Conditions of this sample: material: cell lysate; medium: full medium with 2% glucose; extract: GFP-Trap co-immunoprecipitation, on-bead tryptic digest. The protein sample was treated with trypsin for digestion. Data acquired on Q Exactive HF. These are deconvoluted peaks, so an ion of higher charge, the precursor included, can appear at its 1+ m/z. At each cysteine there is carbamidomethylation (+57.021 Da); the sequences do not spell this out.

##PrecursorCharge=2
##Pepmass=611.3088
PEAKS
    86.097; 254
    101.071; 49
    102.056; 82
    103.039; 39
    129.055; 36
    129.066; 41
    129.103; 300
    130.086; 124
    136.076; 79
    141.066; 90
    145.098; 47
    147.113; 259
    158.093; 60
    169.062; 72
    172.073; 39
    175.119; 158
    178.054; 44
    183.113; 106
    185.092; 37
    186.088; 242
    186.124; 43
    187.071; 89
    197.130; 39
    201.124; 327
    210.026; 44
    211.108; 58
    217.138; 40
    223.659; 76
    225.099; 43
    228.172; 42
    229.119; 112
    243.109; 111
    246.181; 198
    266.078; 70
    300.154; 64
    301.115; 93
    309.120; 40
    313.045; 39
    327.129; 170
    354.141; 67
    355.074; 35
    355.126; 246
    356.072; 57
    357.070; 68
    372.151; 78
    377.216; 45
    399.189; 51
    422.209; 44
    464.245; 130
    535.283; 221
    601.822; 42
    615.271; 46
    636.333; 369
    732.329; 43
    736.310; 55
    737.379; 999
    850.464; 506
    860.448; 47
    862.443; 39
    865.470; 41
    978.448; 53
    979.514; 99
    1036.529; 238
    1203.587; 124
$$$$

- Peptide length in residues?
  12 residues.

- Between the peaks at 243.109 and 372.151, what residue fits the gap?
  The residue mass of glutamate (E) is 129.043, which matches the gap of 129.042.

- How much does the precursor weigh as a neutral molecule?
  Result 1220.603 Da; calc: (m/z − 1.00728) × 2.

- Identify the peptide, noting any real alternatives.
  ANGEITTASTTR
Assignment confidence: 99%
Lower-ranked matches: n/a

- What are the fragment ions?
  175.119 y1, 377.216 y3, 464.245 y4, 535.283 y5, 636.333 y6, 737.379 y7, 850.464 y8, 979.514 y9, 1036.529 y10, 186.088 b2, 243.109 b3, 372.151 b4, 169.062 b2-17, 225.099 b3-18, 354.141 b4-18, 355.126 b4-17, 158.093 a2, 172.073 internal NG, 187.071 internal GE, 300.154 internal GEI, 301.115 internal NGE, 86.097 Imm-L/I, 102.056 Imm-E

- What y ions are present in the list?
  y1, y3, y4, y5, y6, y7, y8, y9 and y10.

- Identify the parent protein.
  Ribosome biogenesis protein BMS1 (BMS1, Q08965, Saccharomyces cerevisiae), residues 331 to 342.

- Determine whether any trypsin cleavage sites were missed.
  Count: 0.

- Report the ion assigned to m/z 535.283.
  m/z: 535.283 | Ion: y5 | Description: the last 5 residues (ASTTR), charge 1+